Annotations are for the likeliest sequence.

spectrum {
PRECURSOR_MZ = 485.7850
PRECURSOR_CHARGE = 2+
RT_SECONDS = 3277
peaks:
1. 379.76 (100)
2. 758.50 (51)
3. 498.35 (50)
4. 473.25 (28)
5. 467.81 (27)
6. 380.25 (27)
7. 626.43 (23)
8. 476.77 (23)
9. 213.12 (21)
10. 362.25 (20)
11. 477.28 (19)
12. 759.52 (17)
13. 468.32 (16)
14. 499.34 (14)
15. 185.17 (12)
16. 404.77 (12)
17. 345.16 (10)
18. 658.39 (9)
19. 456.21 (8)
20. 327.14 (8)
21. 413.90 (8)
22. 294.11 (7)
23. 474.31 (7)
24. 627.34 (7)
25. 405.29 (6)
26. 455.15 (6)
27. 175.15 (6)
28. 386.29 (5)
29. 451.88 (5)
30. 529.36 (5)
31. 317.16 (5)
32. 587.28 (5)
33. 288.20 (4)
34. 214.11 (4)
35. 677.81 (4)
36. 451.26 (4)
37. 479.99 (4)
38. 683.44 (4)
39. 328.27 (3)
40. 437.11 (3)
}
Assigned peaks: y1+ = 175.15, y2+ = 288.20, a4+ = 317.16, b4-H2O+ = 327.14, b4+ = 345.16, y7-H2O++ = 404.77, y7++ = 413.90, b5-H2O+ = 455.15, b5-NH3+ = 456.21, b5+ = 473.25, b5+ isotope = 474.31, parent-H2O++ = 476.77, y4+ = 498.35, y4+ isotope = 499.34, y5+ = 626.43, y5+ isotope = 627.34, b7+ = 683.44
Possible identities:
- GSSLQPILR (confident, 99%)
Molecular formula: C42H75N13O13 | Theoretical neutral mass: 969.5607 Da | Precursor error: -5.4 ppm | Backbone bonds with an ion: 5 of 8 | Protein's organism: Prymnesium parvum | Order taken from the database: G1-S2, S3-L4, P6-I7

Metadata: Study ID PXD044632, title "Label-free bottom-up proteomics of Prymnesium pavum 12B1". The sample was obtained from Prymnesium parvum. Recorded for this sample: strain: 12B1; material: lyophilized cell pellet; extract: tryptic peptides (urea/SDS lysate). The enzyme used for digestion was trypsin. Spectra were acquired by CID fragmentation; the instrument was Orbitrap Fusion. MS2 resolution: low (0.5 m/z tolerance).